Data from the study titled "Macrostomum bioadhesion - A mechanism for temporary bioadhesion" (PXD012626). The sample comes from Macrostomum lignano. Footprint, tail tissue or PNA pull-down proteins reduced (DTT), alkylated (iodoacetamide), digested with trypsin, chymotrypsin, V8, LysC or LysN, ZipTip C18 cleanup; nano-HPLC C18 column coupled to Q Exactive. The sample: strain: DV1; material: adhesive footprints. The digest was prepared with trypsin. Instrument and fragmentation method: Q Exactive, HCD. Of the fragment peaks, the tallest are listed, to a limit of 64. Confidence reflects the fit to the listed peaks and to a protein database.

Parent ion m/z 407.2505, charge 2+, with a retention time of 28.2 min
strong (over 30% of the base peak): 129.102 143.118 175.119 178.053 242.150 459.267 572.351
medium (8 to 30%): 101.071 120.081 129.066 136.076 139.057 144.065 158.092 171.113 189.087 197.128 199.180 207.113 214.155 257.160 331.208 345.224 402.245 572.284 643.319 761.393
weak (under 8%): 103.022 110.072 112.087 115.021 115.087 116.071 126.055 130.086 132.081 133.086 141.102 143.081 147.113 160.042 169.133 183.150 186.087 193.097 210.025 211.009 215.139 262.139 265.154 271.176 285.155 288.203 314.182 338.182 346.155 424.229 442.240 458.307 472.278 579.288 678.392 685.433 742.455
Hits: {"AGLLGAGVR": "very high"}
Mods: none
Chemical formula: C35H64N12O10
Calculated mass: 812.4868 Da
Precursor error: -0.5 ppm
Assignments: a2 at 101.07, immonium R-NH3 at 112.09, b2 at 129.07, internal GL-CO at 143.12, y1-NH3 at 158.09, internal GL at 171.11, y1 at 175.12, internal GAG at 186.09, a3 at 214.16, b3 at 242.15, y2-NH3 at 257.16, internal GAGV at 285.16, y3-NH3 at 314.18, y3 at 331.21, y4 at 402.25, y5-NH3 at 442.24, y5 at 459.27, y6 at 572.35, y7 at 685.43, y8 at 742.46